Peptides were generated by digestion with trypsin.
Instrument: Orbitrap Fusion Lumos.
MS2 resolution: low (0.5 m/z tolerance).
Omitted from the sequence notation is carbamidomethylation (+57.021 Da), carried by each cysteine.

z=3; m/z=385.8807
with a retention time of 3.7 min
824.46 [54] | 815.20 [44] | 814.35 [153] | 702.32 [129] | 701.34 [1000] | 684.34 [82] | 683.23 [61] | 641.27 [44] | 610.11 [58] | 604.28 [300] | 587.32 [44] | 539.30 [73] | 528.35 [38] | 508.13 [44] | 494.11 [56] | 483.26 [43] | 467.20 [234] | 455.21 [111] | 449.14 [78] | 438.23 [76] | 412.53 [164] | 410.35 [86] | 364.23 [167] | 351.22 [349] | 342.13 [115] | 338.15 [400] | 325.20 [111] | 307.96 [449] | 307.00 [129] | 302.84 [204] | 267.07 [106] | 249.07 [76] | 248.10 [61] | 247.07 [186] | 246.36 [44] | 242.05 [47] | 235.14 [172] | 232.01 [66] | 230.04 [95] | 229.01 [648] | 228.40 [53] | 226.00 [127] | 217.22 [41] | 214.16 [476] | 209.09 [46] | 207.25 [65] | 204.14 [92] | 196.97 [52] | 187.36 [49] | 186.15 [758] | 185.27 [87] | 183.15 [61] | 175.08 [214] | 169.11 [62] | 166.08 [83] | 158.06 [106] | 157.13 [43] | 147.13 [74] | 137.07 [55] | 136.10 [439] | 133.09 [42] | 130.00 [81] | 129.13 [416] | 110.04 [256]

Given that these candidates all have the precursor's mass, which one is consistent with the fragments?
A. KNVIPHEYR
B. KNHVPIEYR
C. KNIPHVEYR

KNVIPHEYR, option A. Looking at matched b and y ions, we get 12 for A, 4 for B and 4 for C.

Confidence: firm, 99%
Identified fragments: 110.04 immonium H | 136.10 immonium Y | 157.13 y1-H2O | 158.06 y1-NH3 | 175.08 y1 | 226.00 b2-NH3 | 302.84 y4++ | 325.20 b3-NH3 | 338.15 y2 | 342.13 b3 | 351.22 y5++ | 438.23 b4-NH3 | 449.14 y3-H2O | 455.21 b4 | 467.20 y3 | 604.28 y4 | 701.34 y5 | 702.32 y5 iso1 | 814.35 y6 | 815.20 y6 iso1